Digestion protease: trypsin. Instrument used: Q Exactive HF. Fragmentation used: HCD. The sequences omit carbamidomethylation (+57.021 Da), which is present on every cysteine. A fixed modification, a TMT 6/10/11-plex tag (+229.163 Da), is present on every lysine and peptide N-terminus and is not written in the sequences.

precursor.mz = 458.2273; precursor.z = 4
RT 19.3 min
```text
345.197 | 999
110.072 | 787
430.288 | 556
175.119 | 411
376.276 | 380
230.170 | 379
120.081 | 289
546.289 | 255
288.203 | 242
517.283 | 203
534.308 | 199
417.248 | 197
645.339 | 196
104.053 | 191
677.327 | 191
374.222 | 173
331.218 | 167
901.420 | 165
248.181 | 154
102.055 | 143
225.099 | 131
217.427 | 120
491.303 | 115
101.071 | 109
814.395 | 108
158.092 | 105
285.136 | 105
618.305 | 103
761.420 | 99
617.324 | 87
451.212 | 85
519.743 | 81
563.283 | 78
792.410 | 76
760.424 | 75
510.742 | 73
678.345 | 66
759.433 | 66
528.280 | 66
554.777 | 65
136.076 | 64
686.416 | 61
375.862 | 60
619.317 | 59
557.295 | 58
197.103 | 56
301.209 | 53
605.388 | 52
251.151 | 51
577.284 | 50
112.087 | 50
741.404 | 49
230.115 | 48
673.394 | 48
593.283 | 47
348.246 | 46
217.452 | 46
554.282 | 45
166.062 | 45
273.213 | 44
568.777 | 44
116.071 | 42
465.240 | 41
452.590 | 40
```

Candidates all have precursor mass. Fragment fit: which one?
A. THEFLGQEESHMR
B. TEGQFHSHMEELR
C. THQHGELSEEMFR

Answer: B
The counts of b and y ions that match are 2 for A, 16 for B and 2 for C.

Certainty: near certain
Assigned peaks: Imm-Q 101.071, Imm-E 102.055, Imm-M 104.053, Imm-H 110.072, Imm-R-NH3 112.087, Imm-F 120.081, y(1)-NH3 158.092, y(1) 175.119, int(HS-CO) 197.103, int(HS) 225.099, intact tag 230.170, int(FH) 285.136, y(2) 288.203, b(1) 331.218, y(3) 417.248, y(7)²⁺ 451.212, b(6)²⁺ 465.240, y(8)-H2O²⁺ 510.742, b(3) 517.283, y(8)²⁺ 519.743, y(4)-H2O 528.280, y(4) 546.289, b(8)²⁺ 577.284, y(9)²⁺ 593.283, b(4) 645.339, y(5) 677.327, b(5) 792.410, y(6) 814.395, y(7) 901.420